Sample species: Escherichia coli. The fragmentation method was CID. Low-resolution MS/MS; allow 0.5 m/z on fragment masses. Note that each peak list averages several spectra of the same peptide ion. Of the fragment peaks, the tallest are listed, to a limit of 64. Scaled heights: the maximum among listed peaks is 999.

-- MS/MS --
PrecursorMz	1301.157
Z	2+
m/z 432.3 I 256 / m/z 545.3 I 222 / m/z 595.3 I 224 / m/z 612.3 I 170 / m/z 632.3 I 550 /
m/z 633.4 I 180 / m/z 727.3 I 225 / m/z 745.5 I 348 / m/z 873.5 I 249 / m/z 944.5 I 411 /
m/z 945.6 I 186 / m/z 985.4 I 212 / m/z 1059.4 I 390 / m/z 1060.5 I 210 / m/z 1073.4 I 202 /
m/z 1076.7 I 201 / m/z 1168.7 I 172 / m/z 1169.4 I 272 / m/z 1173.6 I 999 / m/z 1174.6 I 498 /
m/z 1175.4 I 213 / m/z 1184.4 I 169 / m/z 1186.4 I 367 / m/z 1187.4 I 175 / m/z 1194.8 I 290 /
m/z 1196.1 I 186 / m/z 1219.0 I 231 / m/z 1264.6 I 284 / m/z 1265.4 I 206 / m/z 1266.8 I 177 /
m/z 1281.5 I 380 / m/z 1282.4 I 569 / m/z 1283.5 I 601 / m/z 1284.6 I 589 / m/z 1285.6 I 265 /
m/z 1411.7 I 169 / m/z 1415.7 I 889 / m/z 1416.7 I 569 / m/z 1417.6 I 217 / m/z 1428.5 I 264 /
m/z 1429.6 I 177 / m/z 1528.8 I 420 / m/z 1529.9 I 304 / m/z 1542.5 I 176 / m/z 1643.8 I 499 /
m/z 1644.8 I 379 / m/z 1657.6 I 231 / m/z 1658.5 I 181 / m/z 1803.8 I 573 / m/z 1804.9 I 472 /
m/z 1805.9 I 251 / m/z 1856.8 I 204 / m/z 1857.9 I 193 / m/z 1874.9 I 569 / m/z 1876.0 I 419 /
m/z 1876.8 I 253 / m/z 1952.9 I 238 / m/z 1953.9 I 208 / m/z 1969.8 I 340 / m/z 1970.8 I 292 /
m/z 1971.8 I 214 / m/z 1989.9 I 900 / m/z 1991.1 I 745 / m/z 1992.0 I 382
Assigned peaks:
- 432.3: y4
- 545.3: y5
- 632.3: y6
- 745.5: y7
- 873.5: y8
- 944.5: y9
- 1059.4: y10
- 1173.6: y11
- 1415.7: y13
- 1528.8: y14
- 1643.8: y15
- 1803.8: y16
- 1874.9: y17
- 1989.9: y18
- 1194.8: y22²⁺
- 612.3: b6
- 727.3: b7
- 1073.4: b10
- 1186.4: b11
- 1428.5: b13
- 1542.5: b14
- 1657.6: b15
- 1856.8: b17
- 1969.8: b18
- 595.3: b6-NH3
- 1169.4: b11-NH3
- 1281.5: b12-H2O
- 1952.9: b18-NH3
- 633.4: y6 isotope
- 945.6: y9 isotope
- 1060.5: y10 isotope
- 1174.6: y11 isotope
- 1187.4: b11 isotope
- 1416.7: y13 isotope
- 1429.6: b13 isotope
- 1529.9: y14 isotope
- 1644.8: y15 isotope
- 1658.5: b15 isotope
- 1804.9: y16 isotope
- 1876.0: y17 isotope
- 1953.9: b18-NH3 isotope
- 1970.8: b18 isotope
- 1991.1: y18 isotope
Likeliest peptide: VNGELVDAC(cam)DLIENDAQLSIITAK
Confidence: almost certain, 99%
Other possibilities: none found
Modified residues: carbamidomethylation on C9; Molecular formula: C110H185N29O41S